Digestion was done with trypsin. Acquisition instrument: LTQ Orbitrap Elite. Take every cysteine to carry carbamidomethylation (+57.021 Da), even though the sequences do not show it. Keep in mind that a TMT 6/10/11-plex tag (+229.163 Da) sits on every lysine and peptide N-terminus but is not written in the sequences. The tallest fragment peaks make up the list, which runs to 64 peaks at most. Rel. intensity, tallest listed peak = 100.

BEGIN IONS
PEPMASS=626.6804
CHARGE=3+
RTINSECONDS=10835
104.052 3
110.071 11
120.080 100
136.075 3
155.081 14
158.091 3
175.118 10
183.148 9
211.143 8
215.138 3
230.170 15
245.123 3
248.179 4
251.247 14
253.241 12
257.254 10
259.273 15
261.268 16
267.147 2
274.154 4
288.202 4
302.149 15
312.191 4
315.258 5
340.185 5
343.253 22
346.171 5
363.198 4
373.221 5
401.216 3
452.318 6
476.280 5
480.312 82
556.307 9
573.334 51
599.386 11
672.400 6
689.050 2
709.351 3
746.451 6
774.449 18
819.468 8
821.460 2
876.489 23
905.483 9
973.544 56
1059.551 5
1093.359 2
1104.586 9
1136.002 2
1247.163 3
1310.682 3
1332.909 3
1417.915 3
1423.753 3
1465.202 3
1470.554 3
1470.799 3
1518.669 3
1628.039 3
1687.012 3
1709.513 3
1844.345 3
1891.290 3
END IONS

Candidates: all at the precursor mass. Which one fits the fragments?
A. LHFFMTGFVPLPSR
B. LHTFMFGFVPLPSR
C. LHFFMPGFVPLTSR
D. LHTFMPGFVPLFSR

C
Matched b and y ions: 7 for A, 3 for B, 14 for C and 3 for D.

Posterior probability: 0.99
Fragment matches:
M immonium 104.052
H immonium 110.071
F immonium 120.080
int PG 155.081
y1-NH3 158.091
y1 175.118
int PL-CO 183.148
int PL 211.143
int LT 215.138
intact tag 230.170
y2-NH3 245.123
int PGF 302.149
int PLT 312.191
a1 315.258
b1 343.253
y3-NH3 346.171
y3 363.198
int PGFV 401.216
a2 452.318
y4 476.280
b2 480.312
y5-NH3 556.307
y5 573.334
a3 599.386
y6 672.400
a4 746.451
b4 774.449
y7 819.468
y8 876.489
b5 905.483
y9 973.544
b7 1059.551
y10 1104.586